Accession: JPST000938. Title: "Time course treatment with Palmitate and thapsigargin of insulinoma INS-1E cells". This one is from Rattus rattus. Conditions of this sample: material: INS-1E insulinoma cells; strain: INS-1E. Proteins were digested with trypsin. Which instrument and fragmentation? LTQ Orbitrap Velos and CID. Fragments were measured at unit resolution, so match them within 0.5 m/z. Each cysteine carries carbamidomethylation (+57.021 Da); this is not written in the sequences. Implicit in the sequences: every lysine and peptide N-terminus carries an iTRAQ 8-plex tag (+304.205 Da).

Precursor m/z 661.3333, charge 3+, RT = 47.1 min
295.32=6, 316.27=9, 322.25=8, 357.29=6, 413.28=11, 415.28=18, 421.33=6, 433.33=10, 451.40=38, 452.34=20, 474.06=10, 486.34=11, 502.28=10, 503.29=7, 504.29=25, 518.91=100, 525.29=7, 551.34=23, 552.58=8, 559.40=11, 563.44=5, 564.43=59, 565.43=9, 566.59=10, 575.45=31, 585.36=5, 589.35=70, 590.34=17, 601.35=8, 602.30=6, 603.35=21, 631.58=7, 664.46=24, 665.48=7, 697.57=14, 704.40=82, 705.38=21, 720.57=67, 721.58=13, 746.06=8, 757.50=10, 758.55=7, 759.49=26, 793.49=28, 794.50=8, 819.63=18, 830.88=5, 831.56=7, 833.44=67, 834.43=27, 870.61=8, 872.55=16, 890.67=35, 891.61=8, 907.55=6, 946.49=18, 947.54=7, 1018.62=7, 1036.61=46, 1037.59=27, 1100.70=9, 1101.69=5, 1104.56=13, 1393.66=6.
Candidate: M[+15.9949]VIENELEDPAVM[+15.9949]R (firm, 99%)
Mods: oxidation on M1 and oxidation on M13; Formula: C76[13C]7H140N21[15N]O29S2; Monoisotopic mass: 1980.9803 Da; Precursor mass error: -1.1 ppm; Explained intensity: 56%; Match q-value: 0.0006; Precursor neutral mass: 1980.978 Da; Residues the ladder does not order: M1-V2, M13-R14
Assigned peaks:
- y5 2+, 295.32
- y2, 322.25
- y3, 421.33
- y8 2+, 474.06
- b6 2+, 518.91
- b2, 551.34
- b7-H2O 2+, 566.59
- b7 2+, 575.45
- y5, 589.35
- y5 isotope, 590.34
- b3, 664.46
- b3 isotope, 665.48
- b9 2+, 697.57
- y6, 704.40
- y6 isotope, 705.38
- b10 2+, 746.06
- b4, 793.49
- b4 isotope, 794.50
- b12 2+, 830.88
- y7, 833.44
- y7 isotope, 834.43
- b5, 907.55
- y8, 946.49
- y8 isotope, 947.54
- b6-H2O, 1018.62
- b6, 1036.61
- b6 isotope, 1037.59
- b9, 1393.66